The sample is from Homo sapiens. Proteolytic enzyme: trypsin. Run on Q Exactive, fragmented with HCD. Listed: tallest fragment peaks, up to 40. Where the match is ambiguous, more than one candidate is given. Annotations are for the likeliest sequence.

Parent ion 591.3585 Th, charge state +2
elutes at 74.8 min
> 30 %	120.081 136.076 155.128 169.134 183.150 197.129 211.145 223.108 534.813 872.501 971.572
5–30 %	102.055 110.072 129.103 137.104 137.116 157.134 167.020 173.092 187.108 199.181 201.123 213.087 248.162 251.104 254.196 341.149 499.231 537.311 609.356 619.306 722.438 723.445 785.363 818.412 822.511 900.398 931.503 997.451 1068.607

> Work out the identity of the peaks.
[(872.501, "y8"), (120.081, "imm. F"), (211.145, "b2"), (534.813, "y10++"), (971.572, "y9"), (183.150, "a2"), (155.128, "y1"), (137.116, "y1-H2O"), (254.196, "y2"), (102.055, "imm. E")]

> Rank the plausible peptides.
LPVSEGVFVVK[Label:13C(6)15N(2)]
P(correct): 99%
Lower-ranked matches: none in contention

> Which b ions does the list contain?
b2.

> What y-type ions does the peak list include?
y1, y2, y8, y9 and y10.

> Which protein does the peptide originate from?
Lysosomal alpha-mannosidase (MAN2B1, O00754), residues 528 to 538.

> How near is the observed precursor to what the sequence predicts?
Calculation gives m/z 591.3546, hence an error of +6.5 ppm.